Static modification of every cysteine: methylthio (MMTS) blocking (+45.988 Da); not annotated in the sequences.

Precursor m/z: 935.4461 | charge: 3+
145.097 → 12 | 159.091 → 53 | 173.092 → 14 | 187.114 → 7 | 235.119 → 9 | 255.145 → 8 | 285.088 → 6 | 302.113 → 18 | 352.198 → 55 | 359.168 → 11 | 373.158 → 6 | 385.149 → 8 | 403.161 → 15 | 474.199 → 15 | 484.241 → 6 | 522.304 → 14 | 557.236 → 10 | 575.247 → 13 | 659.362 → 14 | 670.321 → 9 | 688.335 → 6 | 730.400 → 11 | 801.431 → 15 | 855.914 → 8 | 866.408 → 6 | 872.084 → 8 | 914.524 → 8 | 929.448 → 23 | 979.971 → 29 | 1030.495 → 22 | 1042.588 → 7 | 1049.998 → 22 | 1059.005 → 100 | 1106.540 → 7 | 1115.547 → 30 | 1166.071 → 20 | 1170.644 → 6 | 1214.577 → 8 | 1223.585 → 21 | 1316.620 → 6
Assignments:
mz,ion
255.145,y(2)+ +HV
352.198,y(3)+ +P
522.304,y(5)+ +GL
659.362,y(6)+ +H
730.400,y(7)+ +A
801.431,y(8)+ +A
914.524,y(9)+ +L
1042.588,y(10)+ +Q
1170.644,y(11)+ +Q
855.914,y(16)++
929.448,y(17)++ +F
979.971,y(18)++ +T
1030.495,y(19)++ +T
1059.005,y(20)++ +G
1115.547,y(21)++ +L
1166.071,y(22)++ +T
1223.585,y(23)++ +D
1316.620,y(24)++ +W
173.092,b(2)+ +TA
359.168,b(3)+ +W
474.199,b(4)+ +D
575.247,b(5)+ +T
688.335,b(6)+ +L
1049.998,y(20)-H2O++
1106.540,y(21)-H2O++
1214.577,y(23)-H2O++
557.236,b(5)-H2O+
670.321,b(6)-H2O+
145.097,a(2)+
235.119,internal PH
302.113,internal WD
385.149,internal WDT-H2O
403.161,internal WDT
159.091,W immonium
Top candidate: TAWDTLGTTFN[Ammonia-loss]DEAQQQLAAHGLPHV
Certainty: tentative, 50%
Next best: TAWDTLGTTFNDEAQ[Ammonia-loss]QQLAAHGLPHV (doubtful, 20%)
The site of the modification is ambiguous.
Observed mass: 2803.316 Da

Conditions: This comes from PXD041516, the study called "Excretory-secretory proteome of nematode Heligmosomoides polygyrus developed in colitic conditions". organism=Heligmosomoides polygyrus bakeri. Recorded for this sample: material: excretory-secretory products; time: L4 stage (6 days post infection). Cleavage enzyme: trypsin. Note that the instrument was LTQ Orbitrap Elite.